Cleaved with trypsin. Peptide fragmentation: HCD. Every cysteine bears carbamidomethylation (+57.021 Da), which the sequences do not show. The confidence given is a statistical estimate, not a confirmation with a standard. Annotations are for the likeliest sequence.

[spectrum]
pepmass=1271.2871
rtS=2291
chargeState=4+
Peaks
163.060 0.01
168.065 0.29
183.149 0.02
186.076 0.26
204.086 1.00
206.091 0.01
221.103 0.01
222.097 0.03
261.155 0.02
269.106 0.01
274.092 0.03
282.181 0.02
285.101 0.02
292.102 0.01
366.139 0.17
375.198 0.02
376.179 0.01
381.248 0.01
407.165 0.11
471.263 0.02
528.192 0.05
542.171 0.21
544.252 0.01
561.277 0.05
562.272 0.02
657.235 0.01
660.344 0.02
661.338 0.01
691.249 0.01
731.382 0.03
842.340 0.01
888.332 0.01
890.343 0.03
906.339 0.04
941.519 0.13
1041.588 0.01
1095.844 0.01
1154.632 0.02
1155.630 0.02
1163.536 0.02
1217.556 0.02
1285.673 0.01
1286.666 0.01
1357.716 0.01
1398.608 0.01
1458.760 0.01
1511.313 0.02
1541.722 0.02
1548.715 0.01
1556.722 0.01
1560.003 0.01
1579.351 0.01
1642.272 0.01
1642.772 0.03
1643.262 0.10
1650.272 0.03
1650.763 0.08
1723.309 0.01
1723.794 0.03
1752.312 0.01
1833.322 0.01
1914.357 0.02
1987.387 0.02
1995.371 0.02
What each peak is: no ion series assigned
Peptide call: no reliable match